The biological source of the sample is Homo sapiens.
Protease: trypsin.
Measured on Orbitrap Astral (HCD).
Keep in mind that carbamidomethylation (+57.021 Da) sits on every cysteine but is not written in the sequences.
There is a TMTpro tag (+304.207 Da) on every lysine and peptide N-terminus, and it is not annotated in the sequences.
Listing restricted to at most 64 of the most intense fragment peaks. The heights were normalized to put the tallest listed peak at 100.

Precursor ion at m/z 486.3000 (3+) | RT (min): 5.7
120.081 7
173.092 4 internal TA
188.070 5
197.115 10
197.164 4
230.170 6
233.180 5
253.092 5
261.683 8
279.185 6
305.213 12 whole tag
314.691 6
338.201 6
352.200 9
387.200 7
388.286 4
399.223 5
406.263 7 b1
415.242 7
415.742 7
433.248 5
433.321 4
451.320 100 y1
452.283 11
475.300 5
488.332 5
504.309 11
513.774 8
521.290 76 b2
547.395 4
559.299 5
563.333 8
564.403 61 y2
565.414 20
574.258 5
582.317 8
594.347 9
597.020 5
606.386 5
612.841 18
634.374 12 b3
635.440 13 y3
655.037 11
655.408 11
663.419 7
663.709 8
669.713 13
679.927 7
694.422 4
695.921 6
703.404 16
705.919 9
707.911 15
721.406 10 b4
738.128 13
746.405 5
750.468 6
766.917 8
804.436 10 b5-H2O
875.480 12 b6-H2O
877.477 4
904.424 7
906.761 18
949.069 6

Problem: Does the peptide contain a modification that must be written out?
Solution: The answer is no.

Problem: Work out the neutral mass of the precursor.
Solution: Multiplying (m/z − 1.00728) by 3 gives a neutral mass of 1455.878 Da.

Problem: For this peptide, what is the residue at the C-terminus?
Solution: K = lysine.

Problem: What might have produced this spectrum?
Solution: TDISTALK
Est. probability: 99%

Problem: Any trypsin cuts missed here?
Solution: Zero.

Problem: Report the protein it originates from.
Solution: Neurofilament medium polypeptide (NEFM, P07197), residues 264 to 271.